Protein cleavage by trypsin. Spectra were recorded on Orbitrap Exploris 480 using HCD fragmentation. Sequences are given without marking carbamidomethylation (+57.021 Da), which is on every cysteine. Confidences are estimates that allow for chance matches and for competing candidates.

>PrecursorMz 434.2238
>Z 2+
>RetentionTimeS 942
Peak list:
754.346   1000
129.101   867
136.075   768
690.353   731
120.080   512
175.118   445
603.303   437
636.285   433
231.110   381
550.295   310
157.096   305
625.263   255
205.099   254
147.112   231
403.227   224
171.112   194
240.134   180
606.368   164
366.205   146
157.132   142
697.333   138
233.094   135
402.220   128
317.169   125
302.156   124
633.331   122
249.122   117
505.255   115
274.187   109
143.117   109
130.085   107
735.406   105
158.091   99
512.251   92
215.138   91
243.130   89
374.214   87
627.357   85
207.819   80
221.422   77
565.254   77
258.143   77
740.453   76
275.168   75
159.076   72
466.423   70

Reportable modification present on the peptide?
Yes - oxidation on M3.

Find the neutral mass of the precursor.
The expression (m/z − 1.00728) × 2 evaluates to 866.433 Da.

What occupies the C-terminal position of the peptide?
K, that is, lysine.

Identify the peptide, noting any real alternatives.
IGM[Oxidation]FGAQK (very high, 99%)

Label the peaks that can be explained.
120.080 (imm(F)), 129.101 (y1-18), 130.085 (y1-17), 143.117 (a2), 147.112 (y1), 171.112 (b2), 258.143 (y2-17), 275.168 (y2), 402.220 (parent-64^2), 403.227 (y4), 550.295 (y5), 633.331 (y6-64), 690.353 (y7-64), 697.333 (y6), 754.346 (y7)

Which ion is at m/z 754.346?
The signal at m/z 754.346 corresponds to y7, namely the last 7 residues (GMFGAQK), charge 1+.